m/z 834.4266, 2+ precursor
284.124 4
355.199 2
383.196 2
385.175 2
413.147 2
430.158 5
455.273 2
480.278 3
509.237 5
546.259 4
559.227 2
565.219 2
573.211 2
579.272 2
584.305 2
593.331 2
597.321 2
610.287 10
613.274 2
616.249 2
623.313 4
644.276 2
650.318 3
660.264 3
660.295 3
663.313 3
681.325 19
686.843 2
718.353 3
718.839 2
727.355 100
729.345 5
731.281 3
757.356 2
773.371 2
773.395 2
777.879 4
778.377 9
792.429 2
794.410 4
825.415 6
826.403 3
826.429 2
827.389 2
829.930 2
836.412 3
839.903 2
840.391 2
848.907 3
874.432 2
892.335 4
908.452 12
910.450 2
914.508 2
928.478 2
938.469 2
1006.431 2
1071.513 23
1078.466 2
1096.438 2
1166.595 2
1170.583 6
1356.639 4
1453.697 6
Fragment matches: 284.124 int PGE | 383.196 int PGEV | 385.175 int TPGE | 509.237 y4 | 546.259 int PGEVY | 597.321 b6 | 610.287 y5 | 650.318 y11++ | 660.295 int PGEVYN | 663.313 y6-H2O | 681.325 y6 | 718.353 y13-H2O++ | 718.839 y13-NH3++ | 727.355 y13++ | 777.879 y14++ | 794.410 y7 | 825.415 parent-H2O++ | 874.432 b8 | 908.452 y8 | 1071.513 y9 | 1170.583 y10 | 1356.639 y12 | 1453.697 y13
Potential peptides:
* LTPGEVYNLATC[+71.0371]STK	secure
Formula: C72H118N18O25S
Cleavages seen: 11 of 14
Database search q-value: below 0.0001
Source protein: Neuronal pentraxin-1 (NPTX1, Q15818)
Location: 386-400
Protein's organism: Homo sapiens
Neutral mass: 1666.839 Da
Order taken from the database: C12-K15

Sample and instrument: Taxon: Homo sapiens. The sample: material: cerebral cortex; clinical group: Alzheimer disease; extract: sarkosyl-insoluble fraction. enzyme=trypsin. Spectra were acquired on timsTOF Pro.